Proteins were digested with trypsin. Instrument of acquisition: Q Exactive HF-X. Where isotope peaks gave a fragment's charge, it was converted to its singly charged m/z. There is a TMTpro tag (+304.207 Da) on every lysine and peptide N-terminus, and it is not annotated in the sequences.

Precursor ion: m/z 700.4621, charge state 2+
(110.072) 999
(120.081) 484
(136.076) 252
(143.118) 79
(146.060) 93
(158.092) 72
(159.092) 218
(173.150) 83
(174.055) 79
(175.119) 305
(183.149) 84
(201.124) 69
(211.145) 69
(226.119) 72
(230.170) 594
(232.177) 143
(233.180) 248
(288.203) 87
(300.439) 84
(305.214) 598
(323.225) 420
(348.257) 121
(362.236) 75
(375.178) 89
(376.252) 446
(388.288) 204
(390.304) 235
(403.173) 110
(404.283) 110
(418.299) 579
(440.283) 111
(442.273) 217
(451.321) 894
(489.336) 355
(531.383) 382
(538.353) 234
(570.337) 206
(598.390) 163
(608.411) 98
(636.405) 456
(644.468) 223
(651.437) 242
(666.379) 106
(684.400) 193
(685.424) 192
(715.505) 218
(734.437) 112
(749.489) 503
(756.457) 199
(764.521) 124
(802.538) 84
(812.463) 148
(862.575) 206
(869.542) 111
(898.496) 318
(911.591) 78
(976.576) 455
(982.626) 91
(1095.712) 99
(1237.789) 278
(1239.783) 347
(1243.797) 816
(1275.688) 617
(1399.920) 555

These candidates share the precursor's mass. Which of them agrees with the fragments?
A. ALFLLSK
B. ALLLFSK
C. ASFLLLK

Answer: A

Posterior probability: 90%
Peak identities:
120.081	imm. F
305.214	tag ion
348.257	a1
376.252	b1
451.321	y1
489.336	b2
538.353	y2
608.411	a3
636.405	b3
651.437	y3
749.489	b4
764.521	y4
862.575	b5
911.591	y5
1399.920	parent
Probably mixed in: LLLASFK (2+), giving b2 531.383, y2 598.390, b3 644.468, y3 685.424, b4 715.505, y4 756.457, b5 802.538, y5 869.542, y6 982.626